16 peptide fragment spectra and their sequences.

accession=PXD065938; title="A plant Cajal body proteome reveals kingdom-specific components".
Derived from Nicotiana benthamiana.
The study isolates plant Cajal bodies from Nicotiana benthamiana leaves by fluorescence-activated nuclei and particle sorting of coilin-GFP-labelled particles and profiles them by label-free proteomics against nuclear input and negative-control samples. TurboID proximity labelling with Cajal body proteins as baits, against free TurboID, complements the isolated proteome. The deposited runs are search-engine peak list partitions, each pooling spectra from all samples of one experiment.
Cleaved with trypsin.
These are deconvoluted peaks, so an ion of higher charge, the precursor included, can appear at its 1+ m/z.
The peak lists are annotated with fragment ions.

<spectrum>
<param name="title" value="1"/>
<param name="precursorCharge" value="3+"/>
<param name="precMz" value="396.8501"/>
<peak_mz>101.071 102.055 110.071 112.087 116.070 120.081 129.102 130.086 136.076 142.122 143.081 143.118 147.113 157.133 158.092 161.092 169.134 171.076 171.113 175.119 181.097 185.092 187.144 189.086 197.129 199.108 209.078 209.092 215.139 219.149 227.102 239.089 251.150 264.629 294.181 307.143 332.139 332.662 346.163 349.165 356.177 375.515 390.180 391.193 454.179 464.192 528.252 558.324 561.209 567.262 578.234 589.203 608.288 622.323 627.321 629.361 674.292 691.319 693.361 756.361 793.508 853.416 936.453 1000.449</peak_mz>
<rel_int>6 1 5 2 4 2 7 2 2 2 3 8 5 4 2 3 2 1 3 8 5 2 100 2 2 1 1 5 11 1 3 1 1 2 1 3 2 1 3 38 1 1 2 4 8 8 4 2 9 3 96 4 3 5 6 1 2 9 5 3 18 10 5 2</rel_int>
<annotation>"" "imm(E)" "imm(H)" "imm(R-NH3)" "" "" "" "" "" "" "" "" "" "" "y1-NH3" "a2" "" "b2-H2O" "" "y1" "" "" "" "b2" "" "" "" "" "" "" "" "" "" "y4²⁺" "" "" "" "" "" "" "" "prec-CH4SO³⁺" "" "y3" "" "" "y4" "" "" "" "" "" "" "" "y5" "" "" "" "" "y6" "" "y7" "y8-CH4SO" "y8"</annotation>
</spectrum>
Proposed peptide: STM(ox)PEVHSER
ID confidence: fairly high
Precursor error: +3.7 ppm; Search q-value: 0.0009

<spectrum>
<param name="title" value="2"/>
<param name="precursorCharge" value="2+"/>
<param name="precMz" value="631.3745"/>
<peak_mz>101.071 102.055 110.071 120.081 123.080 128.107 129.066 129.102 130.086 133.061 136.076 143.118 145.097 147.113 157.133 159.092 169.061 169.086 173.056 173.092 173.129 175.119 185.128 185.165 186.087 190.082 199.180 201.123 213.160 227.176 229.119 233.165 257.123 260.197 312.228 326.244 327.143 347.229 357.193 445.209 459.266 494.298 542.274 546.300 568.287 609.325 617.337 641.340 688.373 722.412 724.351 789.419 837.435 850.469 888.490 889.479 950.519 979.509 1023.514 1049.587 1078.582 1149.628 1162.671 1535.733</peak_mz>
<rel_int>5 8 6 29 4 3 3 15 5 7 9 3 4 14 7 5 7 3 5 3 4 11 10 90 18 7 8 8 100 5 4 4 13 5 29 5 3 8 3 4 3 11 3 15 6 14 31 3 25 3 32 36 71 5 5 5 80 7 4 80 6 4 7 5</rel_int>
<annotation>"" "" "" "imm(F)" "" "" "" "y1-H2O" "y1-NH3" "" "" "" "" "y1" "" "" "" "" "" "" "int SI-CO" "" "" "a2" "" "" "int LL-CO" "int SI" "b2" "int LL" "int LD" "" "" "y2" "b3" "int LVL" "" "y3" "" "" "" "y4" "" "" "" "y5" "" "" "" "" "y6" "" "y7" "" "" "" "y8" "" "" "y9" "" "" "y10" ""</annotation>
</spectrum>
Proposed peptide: VLVLLDDFSIK
ID confidence: high
Precursor error: +1.2 ppm; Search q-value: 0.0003

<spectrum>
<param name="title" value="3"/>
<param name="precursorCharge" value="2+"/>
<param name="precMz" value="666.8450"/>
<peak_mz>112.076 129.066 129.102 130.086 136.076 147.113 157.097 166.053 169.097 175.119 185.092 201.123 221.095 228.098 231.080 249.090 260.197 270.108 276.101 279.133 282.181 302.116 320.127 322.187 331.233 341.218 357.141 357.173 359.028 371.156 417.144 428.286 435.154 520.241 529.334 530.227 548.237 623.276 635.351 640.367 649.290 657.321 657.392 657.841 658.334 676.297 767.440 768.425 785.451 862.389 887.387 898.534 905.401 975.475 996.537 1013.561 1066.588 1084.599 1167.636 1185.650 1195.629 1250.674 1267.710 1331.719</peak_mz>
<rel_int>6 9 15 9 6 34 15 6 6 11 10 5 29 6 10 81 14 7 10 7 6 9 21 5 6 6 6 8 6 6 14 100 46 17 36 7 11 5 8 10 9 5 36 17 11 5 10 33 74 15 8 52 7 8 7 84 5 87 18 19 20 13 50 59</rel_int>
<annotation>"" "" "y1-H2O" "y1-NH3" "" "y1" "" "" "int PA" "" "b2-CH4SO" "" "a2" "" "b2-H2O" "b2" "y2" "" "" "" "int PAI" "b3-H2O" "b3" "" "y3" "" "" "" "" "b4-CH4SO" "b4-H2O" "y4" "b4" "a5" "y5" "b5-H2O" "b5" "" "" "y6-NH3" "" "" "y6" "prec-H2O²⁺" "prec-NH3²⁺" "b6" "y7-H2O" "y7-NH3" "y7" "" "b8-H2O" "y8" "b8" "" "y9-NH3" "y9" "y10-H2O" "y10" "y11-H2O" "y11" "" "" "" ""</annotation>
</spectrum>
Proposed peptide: M(ox)TADIQQTPAIK
ID confidence: high
Precursor error: -0.0 ppm; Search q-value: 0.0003

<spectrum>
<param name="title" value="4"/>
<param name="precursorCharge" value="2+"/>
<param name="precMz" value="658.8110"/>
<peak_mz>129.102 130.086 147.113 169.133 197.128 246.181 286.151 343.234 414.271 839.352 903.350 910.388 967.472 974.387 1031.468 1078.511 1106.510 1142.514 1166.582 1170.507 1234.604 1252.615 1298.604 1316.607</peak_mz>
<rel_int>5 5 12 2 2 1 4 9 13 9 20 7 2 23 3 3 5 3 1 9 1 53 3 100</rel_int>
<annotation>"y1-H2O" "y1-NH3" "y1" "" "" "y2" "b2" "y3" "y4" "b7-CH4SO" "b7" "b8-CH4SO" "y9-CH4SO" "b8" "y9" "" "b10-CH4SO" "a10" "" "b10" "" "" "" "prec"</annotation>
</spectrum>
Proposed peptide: (ac)-SRPM(ox)EEDAPVK
ID confidence: high
Precursor error: -0.3 ppm; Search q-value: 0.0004

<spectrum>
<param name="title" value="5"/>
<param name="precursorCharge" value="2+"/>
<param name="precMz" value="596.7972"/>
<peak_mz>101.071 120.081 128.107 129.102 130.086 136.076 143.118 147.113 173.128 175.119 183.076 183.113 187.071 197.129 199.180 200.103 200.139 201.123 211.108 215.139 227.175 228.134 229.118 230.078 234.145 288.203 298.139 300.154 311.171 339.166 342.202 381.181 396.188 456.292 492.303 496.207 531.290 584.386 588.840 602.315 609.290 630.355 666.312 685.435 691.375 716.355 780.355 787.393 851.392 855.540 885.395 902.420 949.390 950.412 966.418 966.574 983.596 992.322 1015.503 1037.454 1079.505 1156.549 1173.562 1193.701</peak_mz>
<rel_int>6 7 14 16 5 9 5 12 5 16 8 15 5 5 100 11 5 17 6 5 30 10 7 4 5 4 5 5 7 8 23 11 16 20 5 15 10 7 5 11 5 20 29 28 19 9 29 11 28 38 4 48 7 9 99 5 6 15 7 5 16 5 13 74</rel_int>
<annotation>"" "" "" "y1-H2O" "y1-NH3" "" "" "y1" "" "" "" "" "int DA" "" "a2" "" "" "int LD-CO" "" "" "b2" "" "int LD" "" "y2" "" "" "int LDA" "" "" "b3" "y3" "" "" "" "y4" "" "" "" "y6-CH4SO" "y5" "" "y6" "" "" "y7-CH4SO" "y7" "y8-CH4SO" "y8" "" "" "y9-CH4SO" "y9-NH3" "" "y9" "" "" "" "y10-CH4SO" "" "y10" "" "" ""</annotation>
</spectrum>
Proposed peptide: LLDANGLDM(ox)SK
ID confidence: high
Precursor error: -0.6 ppm; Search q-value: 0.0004

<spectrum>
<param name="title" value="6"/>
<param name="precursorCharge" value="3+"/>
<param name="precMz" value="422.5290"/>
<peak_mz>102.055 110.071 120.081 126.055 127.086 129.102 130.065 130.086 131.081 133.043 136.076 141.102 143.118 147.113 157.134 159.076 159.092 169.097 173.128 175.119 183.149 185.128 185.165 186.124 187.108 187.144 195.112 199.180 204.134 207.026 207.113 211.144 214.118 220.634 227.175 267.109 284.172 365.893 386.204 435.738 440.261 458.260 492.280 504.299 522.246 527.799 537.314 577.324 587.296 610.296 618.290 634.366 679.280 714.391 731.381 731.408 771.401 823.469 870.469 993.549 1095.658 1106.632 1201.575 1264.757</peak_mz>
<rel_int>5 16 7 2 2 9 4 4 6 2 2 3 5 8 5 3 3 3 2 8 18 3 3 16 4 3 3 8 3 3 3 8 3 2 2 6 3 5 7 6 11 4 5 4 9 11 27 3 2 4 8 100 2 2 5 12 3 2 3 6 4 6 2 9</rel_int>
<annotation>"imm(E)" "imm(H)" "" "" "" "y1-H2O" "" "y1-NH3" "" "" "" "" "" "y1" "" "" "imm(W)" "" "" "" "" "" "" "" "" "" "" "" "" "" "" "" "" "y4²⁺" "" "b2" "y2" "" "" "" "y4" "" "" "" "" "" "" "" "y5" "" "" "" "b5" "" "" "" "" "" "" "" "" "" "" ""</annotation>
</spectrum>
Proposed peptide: HEPWEM(ox)GVHK
ID confidence: fairly high
Precursor error: -0.6 ppm; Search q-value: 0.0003

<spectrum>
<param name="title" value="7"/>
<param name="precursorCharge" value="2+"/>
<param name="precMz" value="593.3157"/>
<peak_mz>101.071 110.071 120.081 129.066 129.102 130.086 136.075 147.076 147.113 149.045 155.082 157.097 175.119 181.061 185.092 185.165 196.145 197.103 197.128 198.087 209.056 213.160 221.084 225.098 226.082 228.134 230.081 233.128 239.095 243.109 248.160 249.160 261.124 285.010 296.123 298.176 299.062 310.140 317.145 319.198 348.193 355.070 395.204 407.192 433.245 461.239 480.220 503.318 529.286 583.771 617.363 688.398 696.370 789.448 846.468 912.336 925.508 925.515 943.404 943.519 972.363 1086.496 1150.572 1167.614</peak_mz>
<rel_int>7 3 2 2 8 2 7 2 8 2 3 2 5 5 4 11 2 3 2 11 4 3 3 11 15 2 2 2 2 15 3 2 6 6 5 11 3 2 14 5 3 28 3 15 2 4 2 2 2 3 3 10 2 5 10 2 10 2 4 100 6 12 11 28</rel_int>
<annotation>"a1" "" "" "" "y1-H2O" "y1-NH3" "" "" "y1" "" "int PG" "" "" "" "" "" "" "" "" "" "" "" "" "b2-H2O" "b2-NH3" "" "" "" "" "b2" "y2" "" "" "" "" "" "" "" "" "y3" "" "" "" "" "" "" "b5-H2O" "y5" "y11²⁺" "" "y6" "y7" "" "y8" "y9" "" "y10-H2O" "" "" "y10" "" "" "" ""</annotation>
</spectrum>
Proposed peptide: QNPGTANALATK
ID confidence: high
Precursor error: +1.6 ppm; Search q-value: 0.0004

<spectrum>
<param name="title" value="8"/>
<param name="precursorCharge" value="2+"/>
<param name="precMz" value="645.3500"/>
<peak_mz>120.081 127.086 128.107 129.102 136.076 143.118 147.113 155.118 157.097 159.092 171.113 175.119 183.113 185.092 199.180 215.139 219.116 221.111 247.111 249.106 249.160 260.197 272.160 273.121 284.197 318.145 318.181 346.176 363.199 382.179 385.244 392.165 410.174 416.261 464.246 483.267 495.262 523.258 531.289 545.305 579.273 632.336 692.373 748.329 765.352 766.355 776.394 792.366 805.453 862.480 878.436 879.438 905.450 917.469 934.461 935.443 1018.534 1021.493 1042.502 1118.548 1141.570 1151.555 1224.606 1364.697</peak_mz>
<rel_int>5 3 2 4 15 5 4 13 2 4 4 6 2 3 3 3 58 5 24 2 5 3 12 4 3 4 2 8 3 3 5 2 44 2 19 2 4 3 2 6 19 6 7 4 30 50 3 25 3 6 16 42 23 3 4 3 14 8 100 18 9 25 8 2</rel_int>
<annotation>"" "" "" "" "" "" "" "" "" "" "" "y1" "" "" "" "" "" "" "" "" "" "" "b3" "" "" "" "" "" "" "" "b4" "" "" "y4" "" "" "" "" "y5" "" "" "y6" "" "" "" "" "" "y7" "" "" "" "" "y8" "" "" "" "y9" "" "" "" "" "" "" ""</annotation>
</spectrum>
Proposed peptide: TGILLC(cam)TDVAAR
ID confidence: fairly high
Precursor error: +3.5 ppm; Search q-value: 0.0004

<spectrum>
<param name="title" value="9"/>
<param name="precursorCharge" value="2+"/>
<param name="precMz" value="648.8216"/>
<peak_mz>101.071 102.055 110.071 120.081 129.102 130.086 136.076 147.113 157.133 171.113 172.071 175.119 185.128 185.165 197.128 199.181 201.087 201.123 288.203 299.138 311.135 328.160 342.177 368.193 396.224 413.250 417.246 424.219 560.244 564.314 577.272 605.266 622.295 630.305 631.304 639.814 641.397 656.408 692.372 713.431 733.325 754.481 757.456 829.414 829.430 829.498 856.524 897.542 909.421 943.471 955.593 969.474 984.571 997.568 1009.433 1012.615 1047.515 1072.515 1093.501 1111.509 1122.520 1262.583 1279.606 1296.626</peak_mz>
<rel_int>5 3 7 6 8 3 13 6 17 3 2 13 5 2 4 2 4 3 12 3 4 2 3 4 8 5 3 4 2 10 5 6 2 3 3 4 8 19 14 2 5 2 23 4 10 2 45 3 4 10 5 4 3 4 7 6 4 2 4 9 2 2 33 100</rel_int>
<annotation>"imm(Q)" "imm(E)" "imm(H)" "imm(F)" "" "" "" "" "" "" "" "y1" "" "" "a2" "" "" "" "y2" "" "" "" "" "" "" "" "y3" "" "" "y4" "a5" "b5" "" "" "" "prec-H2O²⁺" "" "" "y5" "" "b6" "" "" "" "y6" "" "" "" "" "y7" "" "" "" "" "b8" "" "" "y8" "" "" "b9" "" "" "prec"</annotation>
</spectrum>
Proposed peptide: (pyro)-QLENHQFELR
ID confidence: high
Precursor error: +2.2 ppm; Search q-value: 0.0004

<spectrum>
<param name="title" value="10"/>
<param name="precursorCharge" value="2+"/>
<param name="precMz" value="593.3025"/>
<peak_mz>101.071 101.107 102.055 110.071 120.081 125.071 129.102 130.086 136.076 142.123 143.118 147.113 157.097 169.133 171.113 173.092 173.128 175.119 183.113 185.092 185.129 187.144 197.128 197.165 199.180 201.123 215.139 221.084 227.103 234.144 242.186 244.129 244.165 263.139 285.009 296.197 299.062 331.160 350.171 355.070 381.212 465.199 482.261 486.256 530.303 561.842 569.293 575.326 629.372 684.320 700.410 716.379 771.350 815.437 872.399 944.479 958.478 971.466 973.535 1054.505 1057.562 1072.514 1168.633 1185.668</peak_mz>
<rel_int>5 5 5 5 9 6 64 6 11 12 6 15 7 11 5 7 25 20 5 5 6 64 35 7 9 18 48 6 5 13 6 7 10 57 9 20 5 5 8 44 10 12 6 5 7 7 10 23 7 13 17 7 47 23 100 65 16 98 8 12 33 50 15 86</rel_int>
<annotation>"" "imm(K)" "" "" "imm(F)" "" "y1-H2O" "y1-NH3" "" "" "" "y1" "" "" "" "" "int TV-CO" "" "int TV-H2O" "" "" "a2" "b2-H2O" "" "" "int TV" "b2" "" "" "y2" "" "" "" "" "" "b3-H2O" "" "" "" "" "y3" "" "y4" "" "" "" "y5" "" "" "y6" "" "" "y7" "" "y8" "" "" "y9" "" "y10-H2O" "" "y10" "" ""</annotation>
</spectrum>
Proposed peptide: ITVTSDSTFSK
ID confidence: high
Precursor error: -1.7 ppm; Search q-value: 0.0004

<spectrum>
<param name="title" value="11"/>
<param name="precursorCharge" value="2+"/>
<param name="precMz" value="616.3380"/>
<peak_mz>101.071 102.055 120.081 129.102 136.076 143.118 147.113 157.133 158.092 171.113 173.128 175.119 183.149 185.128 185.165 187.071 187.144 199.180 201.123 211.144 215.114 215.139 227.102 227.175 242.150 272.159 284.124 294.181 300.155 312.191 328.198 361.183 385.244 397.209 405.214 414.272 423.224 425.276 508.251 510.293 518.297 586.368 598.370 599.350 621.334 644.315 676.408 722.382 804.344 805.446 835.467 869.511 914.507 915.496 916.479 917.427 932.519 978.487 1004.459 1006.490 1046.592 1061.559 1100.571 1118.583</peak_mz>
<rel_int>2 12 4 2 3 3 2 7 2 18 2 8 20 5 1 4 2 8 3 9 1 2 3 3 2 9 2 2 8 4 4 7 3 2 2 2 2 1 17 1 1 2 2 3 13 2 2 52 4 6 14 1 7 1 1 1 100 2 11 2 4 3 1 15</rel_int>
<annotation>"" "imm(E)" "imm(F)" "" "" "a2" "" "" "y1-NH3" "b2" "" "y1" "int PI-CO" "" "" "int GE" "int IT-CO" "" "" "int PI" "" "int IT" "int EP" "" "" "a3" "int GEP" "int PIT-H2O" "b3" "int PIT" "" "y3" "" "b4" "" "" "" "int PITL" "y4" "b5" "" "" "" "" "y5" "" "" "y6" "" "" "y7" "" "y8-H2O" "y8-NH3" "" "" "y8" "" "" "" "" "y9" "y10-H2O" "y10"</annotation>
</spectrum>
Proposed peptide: LGEPITLFGER
ID confidence: high
Precursor error: +0.5 ppm; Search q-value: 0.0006

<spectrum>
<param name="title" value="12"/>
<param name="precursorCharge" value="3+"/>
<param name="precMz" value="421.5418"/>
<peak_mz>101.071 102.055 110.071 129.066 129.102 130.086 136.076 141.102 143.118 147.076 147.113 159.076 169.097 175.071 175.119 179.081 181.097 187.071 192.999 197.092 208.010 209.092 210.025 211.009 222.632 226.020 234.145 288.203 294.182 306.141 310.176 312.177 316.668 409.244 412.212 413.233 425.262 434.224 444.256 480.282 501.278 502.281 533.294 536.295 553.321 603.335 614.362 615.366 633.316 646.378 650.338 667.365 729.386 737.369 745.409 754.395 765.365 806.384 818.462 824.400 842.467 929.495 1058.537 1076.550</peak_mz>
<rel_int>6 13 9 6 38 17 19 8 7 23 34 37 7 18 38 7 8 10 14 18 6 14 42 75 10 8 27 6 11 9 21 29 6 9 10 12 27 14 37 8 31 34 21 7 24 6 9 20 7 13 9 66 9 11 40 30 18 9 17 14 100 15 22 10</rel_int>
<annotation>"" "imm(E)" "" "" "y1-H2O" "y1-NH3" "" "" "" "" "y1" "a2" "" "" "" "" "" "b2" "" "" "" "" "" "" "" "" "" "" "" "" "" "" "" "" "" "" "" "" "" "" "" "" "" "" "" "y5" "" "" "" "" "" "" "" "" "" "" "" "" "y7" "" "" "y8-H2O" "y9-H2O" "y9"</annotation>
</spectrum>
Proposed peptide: DAEESKEDLVK
ID confidence: fairly high
Precursor error: -0.2 ppm; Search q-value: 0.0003

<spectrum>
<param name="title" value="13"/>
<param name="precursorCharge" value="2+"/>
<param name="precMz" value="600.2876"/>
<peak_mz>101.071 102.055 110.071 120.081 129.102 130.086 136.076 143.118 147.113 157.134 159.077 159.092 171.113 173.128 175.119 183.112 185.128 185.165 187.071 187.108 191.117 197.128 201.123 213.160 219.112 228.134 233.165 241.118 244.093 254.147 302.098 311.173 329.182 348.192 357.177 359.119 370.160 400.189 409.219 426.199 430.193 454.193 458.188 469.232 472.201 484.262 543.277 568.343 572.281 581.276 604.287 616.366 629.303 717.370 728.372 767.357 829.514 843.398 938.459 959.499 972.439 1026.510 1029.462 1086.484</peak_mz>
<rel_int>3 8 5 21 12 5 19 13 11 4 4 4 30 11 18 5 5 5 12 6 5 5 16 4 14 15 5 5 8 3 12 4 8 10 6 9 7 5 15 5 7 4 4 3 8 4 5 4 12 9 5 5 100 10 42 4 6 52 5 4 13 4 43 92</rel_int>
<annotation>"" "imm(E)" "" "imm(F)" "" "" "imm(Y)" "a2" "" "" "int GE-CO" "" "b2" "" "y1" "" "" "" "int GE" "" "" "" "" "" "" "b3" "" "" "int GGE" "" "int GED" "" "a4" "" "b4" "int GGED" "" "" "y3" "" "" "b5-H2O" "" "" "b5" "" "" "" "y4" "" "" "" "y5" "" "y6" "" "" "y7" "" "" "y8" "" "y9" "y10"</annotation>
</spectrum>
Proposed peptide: LGGEDVGYSFR
ID confidence: high
Precursor error: -1.0 ppm; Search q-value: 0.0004

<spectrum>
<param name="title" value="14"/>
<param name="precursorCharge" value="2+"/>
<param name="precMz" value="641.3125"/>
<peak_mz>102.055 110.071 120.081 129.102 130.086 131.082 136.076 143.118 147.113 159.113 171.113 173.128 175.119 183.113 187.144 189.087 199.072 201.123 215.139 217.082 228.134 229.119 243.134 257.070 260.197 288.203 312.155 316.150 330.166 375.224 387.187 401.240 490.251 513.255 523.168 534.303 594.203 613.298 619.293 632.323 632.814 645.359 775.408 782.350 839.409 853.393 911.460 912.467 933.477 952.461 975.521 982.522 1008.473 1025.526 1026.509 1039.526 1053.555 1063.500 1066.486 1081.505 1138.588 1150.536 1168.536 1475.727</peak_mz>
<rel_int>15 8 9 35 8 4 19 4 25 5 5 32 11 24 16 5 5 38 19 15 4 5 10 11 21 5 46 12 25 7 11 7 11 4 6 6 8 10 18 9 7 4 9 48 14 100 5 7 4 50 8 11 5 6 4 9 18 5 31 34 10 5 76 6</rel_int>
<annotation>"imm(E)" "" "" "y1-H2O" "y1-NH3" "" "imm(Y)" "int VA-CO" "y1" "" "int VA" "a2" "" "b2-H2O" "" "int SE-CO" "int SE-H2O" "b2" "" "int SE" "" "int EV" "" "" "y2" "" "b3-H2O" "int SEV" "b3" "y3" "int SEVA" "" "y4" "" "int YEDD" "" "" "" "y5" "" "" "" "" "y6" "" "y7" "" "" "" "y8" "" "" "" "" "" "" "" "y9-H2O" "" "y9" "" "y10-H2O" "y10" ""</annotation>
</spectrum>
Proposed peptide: ISEVAYEDDIK
ID confidence: high
Precursor error: -2.5 ppm; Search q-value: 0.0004

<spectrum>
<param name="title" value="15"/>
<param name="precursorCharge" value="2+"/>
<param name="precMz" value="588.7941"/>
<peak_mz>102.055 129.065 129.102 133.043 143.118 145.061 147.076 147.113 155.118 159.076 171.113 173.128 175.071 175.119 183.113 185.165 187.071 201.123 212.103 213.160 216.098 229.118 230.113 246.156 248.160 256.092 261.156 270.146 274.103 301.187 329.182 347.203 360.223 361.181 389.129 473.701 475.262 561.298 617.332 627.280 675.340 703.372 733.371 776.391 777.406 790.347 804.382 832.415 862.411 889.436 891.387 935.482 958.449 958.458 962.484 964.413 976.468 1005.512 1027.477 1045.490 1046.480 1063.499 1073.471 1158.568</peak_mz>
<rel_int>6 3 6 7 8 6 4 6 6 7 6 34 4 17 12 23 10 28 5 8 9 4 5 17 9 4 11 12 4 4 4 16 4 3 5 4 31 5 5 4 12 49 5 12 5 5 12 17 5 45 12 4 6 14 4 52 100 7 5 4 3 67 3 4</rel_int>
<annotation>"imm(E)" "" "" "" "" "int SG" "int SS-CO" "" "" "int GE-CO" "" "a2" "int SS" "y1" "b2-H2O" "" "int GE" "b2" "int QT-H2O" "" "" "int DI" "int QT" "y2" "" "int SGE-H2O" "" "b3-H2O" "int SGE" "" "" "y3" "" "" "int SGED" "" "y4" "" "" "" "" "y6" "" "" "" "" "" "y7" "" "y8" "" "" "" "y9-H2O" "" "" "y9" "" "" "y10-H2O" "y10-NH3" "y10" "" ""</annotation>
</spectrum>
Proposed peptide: LSSGEDIQTAR
ID confidence: high
Precursor error: -3.9 ppm; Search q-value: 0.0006

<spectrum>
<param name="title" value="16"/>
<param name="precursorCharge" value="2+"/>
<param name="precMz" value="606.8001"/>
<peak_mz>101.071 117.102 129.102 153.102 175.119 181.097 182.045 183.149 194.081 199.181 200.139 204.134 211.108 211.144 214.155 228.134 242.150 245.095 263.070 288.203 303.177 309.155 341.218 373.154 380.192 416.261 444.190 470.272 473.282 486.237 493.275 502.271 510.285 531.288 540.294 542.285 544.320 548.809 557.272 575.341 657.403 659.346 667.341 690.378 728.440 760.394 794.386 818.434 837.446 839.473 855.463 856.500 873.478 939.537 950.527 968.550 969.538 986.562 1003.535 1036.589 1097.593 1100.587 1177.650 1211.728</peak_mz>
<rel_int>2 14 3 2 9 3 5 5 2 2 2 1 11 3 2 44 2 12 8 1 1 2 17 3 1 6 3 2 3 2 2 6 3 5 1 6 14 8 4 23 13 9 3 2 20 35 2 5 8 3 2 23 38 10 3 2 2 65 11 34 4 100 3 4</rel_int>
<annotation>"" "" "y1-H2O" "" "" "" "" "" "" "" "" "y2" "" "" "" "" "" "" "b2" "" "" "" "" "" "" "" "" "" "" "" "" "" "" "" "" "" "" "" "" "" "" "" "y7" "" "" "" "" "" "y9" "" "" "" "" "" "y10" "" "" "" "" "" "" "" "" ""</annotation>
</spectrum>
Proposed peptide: DM(ox)IGIAFTGSGK
ID confidence: fairly high
Precursor error: +0.0 ppm; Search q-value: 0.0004